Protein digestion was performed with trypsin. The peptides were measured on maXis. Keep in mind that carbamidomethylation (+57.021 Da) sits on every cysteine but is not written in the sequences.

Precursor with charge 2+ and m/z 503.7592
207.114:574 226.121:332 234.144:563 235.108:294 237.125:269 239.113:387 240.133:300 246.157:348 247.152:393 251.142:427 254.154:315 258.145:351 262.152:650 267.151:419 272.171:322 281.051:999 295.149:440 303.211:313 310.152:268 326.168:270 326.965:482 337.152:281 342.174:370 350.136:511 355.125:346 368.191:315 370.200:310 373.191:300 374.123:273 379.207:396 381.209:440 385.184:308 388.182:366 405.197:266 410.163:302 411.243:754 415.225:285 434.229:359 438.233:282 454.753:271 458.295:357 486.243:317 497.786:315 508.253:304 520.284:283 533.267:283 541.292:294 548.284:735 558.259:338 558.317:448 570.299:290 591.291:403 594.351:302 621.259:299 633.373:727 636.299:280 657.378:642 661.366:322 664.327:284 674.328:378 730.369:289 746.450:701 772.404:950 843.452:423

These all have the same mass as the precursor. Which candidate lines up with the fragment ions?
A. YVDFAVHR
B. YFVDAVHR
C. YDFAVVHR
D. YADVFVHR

Select D (YADVFVHR).

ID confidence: firm, 99%
Fragment matches: 411.243 = y3, 558.317 = y4, 657.378 = y5, 772.404 = y6, 843.452 = y7, 235.108 = b2, 350.136 = b3, 295.149 = y2-17, 541.292 = y4-17, 207.114 = a2